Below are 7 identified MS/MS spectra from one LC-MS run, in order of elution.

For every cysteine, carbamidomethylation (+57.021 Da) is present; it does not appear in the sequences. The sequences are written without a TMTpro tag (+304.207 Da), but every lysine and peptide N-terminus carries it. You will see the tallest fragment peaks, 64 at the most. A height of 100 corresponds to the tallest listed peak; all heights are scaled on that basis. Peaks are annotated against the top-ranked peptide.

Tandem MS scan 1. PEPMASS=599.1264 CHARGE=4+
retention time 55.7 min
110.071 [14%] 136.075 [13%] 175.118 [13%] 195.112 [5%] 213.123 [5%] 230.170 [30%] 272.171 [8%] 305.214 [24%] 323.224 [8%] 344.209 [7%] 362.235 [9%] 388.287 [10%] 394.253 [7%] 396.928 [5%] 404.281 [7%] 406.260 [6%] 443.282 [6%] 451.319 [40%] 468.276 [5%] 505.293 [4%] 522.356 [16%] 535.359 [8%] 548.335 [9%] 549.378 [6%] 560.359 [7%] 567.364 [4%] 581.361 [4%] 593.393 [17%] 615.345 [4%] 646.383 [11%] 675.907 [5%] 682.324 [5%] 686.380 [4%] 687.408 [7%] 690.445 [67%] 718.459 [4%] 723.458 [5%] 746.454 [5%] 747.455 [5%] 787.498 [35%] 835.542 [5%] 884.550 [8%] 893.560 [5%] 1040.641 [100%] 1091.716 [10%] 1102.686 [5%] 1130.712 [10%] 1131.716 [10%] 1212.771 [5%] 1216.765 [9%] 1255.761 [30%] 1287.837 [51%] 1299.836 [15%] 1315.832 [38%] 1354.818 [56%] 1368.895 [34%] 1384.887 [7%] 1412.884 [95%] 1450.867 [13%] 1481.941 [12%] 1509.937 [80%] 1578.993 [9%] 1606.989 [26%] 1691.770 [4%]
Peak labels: int(PP) (195.112) | intact tag (305.214) | b3²⁺ (344.209) | y5²⁺ (394.253) | b5³⁺ (406.260) | y1 (451.319) | y2 (522.356) | b4²⁺ (560.359) | y3 (593.393) | b3 (687.408) | y4 (690.445) | y5 (787.498) | y6 (884.550) | b4-NH3 (1102.686) | b5 (1216.765) | a6 (1287.837) | b6 (1315.832) | a7 (1384.887) | b7 (1412.884) | a8 (1481.941) | b8 (1509.937) | a9 (1578.993) | b9 (1606.989)
Rank 1: RPEKPVPPPPPAAK - secure, 99%
Mods: only the fixed ones
Error: -0.5 ppm
Measured neutral mass: 2392.476 Da

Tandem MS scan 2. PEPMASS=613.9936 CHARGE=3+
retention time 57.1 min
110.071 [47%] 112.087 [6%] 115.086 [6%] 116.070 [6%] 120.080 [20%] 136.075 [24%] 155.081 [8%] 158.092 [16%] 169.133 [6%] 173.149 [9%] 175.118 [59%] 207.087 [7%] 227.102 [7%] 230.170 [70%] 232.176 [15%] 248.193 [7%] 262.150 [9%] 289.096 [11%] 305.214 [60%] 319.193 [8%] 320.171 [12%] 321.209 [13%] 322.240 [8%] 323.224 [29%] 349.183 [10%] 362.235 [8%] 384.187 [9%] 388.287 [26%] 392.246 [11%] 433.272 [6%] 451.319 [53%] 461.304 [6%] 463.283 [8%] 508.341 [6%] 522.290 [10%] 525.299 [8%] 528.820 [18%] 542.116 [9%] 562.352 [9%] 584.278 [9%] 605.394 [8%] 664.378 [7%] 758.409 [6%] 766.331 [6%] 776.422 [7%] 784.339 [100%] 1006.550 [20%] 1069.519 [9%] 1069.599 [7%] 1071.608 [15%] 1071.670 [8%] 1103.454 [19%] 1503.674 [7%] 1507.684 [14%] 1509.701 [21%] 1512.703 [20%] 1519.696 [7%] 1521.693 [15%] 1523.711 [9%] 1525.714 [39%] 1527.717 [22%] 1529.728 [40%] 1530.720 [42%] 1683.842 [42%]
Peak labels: imm. R-NH3 (112.087) | imm. F (120.080) | y1-NH3 (158.092) | y1 (175.118) | y2 (262.150) | intact tag (305.214) | y3 (349.183) | b4²⁺ (528.820) | y6-H2O (766.331) | y6 (784.339) | y9 (1103.454)
Rank 1: KGFDCQFSSR - secure, 99%
Mods: only the fixed ones
Error: -0.3 ppm
Measured neutral mass: 1838.959 Da

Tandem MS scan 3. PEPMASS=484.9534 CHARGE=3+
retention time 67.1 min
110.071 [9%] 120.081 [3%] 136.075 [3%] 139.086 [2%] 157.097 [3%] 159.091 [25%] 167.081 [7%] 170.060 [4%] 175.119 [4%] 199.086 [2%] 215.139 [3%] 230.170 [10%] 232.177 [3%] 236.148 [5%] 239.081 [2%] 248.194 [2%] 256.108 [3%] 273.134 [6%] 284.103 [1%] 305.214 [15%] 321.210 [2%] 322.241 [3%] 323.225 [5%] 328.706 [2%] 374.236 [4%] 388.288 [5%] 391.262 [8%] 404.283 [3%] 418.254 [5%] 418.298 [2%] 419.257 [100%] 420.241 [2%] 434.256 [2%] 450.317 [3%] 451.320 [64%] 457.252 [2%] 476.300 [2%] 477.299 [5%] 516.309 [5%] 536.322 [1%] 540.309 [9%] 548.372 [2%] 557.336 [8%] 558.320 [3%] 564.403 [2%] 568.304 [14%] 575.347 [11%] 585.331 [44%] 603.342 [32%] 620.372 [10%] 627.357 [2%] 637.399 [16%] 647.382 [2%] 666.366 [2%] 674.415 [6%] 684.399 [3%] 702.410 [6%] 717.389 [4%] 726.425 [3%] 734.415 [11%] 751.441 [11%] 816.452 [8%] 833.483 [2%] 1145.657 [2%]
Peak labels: imm. W (159.091) | intact tag (305.214) | a1 (391.262) | b1 (419.257) | y1 (451.320) | b2 (516.309) | a3 (575.347) | b3-H2O (585.331) | b3 (603.342) | y2-NH3 (620.372) | y2 (637.399) | a4 (674.415) | b4-H2O (684.399) | b4 (702.410) | y3-NH3 (734.415) | y3 (751.441) | b5 (816.452) | y4-NH3 (833.483)
Rank 1: NPSVNWK - secure, 99%
Mods: only the fixed ones
Error: +0.1 ppm
Measured neutral mass: 1451.838 Da

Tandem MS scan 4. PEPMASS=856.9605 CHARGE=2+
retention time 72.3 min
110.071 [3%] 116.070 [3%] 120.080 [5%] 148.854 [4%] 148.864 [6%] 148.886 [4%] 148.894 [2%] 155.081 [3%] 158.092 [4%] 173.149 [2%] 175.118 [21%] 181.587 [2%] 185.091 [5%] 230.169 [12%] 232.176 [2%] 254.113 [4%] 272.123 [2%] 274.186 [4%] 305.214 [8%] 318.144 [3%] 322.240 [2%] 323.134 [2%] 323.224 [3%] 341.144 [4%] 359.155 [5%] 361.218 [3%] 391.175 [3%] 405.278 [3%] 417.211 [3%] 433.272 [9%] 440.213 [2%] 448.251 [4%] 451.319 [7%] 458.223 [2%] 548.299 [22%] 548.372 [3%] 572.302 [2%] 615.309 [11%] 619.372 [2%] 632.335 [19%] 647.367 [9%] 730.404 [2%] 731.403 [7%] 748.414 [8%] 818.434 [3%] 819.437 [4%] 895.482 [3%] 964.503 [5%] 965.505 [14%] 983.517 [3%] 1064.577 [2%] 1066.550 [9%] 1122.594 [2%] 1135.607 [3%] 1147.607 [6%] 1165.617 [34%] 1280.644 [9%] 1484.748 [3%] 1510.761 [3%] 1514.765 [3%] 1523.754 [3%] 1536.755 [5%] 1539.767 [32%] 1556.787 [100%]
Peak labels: imm. F (120.080) | y1-NH3 (158.092) | y1 (175.118) | int(PS) (185.091) | int(PSS-H2O) (254.113) | int(PSS) (272.123) | y2 (274.186) | intact tag (305.214) | int(PSSS) (359.155) | y3 (361.218) | a1 (405.278) | b1 (433.272) | y4 (448.251) | int(PSSSV) (458.223) | b2 (548.299) | y6-NH3 (615.309) | a3 (619.372) | y6 (632.335) | b3 (647.367) | b4-H2O (730.404) | y7 (731.403) | b4 (748.414) | y8 (818.434) | y8 isotope (819.437) | b5 (895.482) | b6-H2O (964.503) | y9 (965.505) | y10 (1066.550) | y11-H2O (1147.607) | y11 (1165.617) | y12 (1280.644)
Rank 1: QDVTFSVPSSSVR - secure, 99%
Mods: only the fixed ones
Error: -0.1 ppm
Measured neutral mass: 1711.906 Da

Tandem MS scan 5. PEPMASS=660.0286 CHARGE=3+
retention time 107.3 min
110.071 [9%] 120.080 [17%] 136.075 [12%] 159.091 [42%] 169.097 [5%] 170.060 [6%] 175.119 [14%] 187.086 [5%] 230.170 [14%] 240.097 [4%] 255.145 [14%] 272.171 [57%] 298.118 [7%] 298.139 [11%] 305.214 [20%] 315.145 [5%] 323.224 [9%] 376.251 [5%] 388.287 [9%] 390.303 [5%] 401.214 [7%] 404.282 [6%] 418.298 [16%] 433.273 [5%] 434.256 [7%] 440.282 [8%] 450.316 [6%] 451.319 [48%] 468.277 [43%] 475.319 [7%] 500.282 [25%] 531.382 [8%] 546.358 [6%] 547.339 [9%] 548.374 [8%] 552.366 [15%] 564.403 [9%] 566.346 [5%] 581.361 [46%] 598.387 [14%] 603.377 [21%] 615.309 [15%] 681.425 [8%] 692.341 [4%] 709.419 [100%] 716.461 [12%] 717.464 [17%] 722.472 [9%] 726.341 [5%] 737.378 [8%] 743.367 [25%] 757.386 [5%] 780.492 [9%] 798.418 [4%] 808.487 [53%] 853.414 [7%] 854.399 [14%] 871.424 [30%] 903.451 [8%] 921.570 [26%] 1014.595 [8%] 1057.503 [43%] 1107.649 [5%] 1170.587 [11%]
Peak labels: imm. Y (136.075) | imm. W (159.091) | y1 (175.119) | y2-NH3 (255.145) | y2 (272.171) | intact tag (305.214) | int(WQ) (315.145) | y3 (401.214) | a1 (440.282) | b1 (468.277) | y4 (500.282) | b2 (581.361) | y5 (615.309) | a3 (681.425) | b3 (709.419) | y6-NH3 (726.341) | y6 (743.367) | a4 (780.492) | b4 (808.487) | y7-H2O (853.414) | y7-NH3 (854.399) | y7 (871.424) | b5 (921.570) | y8 (1057.503) | b6 (1107.649) | y9 (1170.587)
Rank 1: YLQVLWQQDVEPR - secure, 99%
Mods: only the fixed ones
Error: -0.2 ppm
Measured neutral mass: 1977.064 Da

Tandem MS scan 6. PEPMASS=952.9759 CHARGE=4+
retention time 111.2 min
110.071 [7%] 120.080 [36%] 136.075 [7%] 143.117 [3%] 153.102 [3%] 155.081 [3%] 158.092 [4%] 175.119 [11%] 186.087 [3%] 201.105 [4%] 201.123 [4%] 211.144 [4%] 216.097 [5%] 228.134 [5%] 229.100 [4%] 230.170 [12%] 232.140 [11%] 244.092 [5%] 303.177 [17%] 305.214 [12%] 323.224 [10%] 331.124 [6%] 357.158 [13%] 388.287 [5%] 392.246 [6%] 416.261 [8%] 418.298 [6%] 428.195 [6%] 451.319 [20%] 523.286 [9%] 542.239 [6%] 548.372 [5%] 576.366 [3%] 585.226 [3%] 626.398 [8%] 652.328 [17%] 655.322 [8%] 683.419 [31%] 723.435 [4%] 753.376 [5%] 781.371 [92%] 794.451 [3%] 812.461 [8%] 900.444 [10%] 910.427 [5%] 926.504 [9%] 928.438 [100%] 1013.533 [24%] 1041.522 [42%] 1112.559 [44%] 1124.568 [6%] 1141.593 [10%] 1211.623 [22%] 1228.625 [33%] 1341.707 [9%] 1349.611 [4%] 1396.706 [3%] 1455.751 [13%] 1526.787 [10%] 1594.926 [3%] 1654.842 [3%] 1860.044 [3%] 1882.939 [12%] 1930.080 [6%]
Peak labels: imm. F (120.080) | int(GP) (155.081) | y1-NH3 (158.092) | y1 (175.119) | int(QG) (186.087) | int(PM-CO) (201.105) | int(LS) (201.123) | int(LP) (211.144) | int(SQ) (216.097) | int(VQ) (228.134) | int(PM) (229.100) | y2 (232.140) | int(QD) (244.092) | y3 (303.177) | intact tag (305.214) | int(SQD) (331.124) | int(PMQ) (357.158) | b1 (392.246) | y4 (416.261) | int(PMQA) (428.195) | b2 (523.286) | int(PMQAN) (542.239) | y6 (626.398) | b3 (652.328) | int(PMQANL) (655.322) | y7 (683.419) | a4 (753.376) | b4 (781.371) | y8-H2O (794.451) | y8 (812.461) | a5 (900.444) | b5-H2O (910.427) | y9 (926.504) | b5 (928.438) | y10 (1013.533) | b6 (1041.522) | b7 (1112.559) | y11-NH3 (1124.568) | y11 (1141.593) | b8 (1211.623) | y12 (1228.625) | y13 (1341.707) | b10 (1396.706) | y14 (1455.751) | y15 (1526.787) | y16 (1654.842) | y18 (1882.939)
Rank 1: SMEEFLAVQGSSQDLPMQANLSQSNEGPLLAGR - secure, 99%
Mods: only the fixed ones
Error: +0.3 ppm
Measured neutral mass: 3807.874 Da

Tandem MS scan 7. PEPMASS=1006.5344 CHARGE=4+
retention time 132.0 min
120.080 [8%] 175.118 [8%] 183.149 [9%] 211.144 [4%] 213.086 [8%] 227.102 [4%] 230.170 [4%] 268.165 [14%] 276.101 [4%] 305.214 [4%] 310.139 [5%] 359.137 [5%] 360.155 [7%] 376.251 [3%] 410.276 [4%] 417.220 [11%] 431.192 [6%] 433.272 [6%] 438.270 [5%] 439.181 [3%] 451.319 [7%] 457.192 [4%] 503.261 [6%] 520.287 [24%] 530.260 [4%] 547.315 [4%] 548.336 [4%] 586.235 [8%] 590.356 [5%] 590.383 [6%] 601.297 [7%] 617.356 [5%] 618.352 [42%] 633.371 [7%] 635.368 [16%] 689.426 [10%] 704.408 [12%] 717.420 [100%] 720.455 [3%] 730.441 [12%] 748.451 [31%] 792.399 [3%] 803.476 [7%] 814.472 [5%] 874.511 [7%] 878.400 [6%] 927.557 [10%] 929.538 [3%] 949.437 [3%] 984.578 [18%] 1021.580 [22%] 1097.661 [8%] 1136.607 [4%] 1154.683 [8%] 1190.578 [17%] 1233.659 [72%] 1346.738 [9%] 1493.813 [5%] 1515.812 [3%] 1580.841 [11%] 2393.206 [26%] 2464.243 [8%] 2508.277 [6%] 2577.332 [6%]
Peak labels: imm. F (120.080) | y1 (175.118) | int(PI-CO) (183.149) | int(PI) (211.144) | int(PD) (213.086) | int(AVP) (268.165) | int(M(+15.99)Q) (276.101) | intact tag (305.214) | int(PDF) (360.155) | int(PDFA) (431.192) | b1 (433.272) | int(PIGIG) (438.270) | y4-NH3 (503.261) | y4 (520.287) | int(PDFAV) (530.260) | b3 (547.315) | a4 (590.356) | int(PDFAVA) (601.297) | b4 (618.352) | y5 (633.371) | a5 (689.426) | y6 (704.408) | b5 (717.420) | y7 (803.476) | b6 (814.472) | y8 (874.511) | b7 (927.557) | b8 (984.578) | y9 (1021.580) | b9 (1097.661) | y10 (1136.607) | b10 (1154.683) | y11 (1233.659) | y12 (1346.738) | y13 (1493.813) | y14 (1580.841)
Rank 1: QGGAVPIGIGIGNADISEM(+15.99)QTISFIPDFAVAIPTFR - secure, 99%
Mods: oxidation on M19
Error: -1.6 ppm
Measured neutral mass: 4022.108 Da

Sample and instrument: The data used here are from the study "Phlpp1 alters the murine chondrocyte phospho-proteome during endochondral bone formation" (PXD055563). The biological material was derived from Mus musculus. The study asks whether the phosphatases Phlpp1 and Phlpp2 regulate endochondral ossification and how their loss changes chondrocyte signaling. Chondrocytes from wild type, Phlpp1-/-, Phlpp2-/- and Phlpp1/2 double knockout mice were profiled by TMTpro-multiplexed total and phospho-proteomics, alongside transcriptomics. Sample details: material: chondrocytes; extract: total protein (unenriched); fraction: 01. Proteolytic enzyme: trypsin. The experiment used Orbitrap Fusion Lumos as its mass spectrometer.